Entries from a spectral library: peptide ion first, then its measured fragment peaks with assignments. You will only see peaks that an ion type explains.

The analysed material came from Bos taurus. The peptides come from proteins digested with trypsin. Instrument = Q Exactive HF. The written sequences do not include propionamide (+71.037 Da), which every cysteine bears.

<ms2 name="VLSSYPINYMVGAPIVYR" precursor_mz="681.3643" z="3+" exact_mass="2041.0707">
<mass>173.129 175.119 183.150 185.165 201.124 211.144 213.160 228.135 250.121 263.140 278.115 300.195 310.213 320.126 324.199 325.187 338.137 338.184 409.155 437.255 488.251 532.282 550.288 619.294 630.361 647.389 718.435 760.419 775.446 856.457 874.513 1005.550 1019.528 1020.507 1037.530 1168.609 1282.658</mass>
<intensity>508 1888 1521 3086 613 1136 1775 314 480 286 425 304 436 518 2031 1915 266 523 279 762 1265 460 418 430 425 5654 1194 293 10000 620 5552 2012 579 282 732 822 597</intensity>
<assignment>"internal LS-CO" "y1" "internal PI-CO" "a2" "internal LS" "internal PI" "b2" "internal IN" "internal NY-CO" "internal VY" "internal NY" "b3" "internal PIV" "internal SSY-H2O" "y5^2" "internal PIN" "internal SSY" "y2" "internal NYM" "y3" "internal YPIN" "b5-H2O" "b5" "internal PINYM" "y5-NH3" "y5" "y6" "b7" "y7" "b8-H2O" "y8" "y9" "b9-H2O" "b9-NH3" "b9" "y10" "y11"</assignment>
</ms2>
Confidence in the match: 99%